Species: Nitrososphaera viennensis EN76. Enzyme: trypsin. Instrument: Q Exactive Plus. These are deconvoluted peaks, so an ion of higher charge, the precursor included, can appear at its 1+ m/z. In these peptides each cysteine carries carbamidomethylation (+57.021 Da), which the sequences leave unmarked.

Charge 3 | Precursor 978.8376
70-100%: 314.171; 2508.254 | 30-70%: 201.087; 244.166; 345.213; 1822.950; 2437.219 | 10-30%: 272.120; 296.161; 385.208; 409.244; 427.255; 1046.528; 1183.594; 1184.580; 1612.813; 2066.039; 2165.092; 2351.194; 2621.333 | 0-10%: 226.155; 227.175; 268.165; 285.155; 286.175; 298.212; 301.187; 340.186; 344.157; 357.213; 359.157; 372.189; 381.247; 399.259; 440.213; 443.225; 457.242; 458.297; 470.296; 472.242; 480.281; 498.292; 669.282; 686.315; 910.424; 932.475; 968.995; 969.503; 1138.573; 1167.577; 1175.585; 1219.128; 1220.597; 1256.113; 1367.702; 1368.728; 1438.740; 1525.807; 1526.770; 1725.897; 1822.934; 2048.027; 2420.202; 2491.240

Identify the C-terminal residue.
Lysine, symbol K.

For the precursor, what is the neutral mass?
2933.491 Da. Working: subtract the proton mass 1.00728 from the m/z, then multiply by 3.

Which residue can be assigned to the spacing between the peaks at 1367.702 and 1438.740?
The match is alanine (A): gap 71.038, residue mass 71.037.

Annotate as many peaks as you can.
244.166 -> y2; 345.213 -> y3; 458.297 -> y4; 1046.528 -> y9; 1183.594 -> y10; 1367.702 -> y12; 1438.740 -> y13; 1612.813 -> y15; 1725.897 -> y16; 1822.950 -> y17; 968.995 -> y18(2+); 2066.039 -> y19; 2165.092 -> y20; 1175.585 -> y22(2+); 2437.219 -> y23; 2508.254 -> y24; 2621.333 -> y25; 201.087 -> b2; 314.171 -> b3; 427.255 -> b4; 498.292 -> b5; 226.155 -> y2-H2O; 2048.027 -> y19-H2O; 1138.573 -> y21-NH3(2+); 2420.202 -> y23-NH3; 2491.240 -> y24-NH3; 296.161 -> b3-H2O; 409.244 -> b4-H2O; 480.281 -> b5-H2O; 286.175 -> a3; 399.259 -> a4; 470.296 -> a5; 227.175 -> internal II; 285.155 -> internal GQV; 298.212 -> internal AII; 344.157 -> internal ASGQ; 372.189 -> internal SGQV; 385.208 -> internal PISS; 440.213 -> internal VENP

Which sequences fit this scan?
EAIIASGQVENPISSAIAHNNCTVITPK
Probability: 99%

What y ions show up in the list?
y2, y3, y4, y9, y10, y12, y13, y15, y16, y17, y18, y19, y20, y22, y23, y24 and y25.

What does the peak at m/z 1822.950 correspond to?
m/z 1822.950: y17, the last 17 residues (PISSAIAHNNCTVITPK), charge 1+.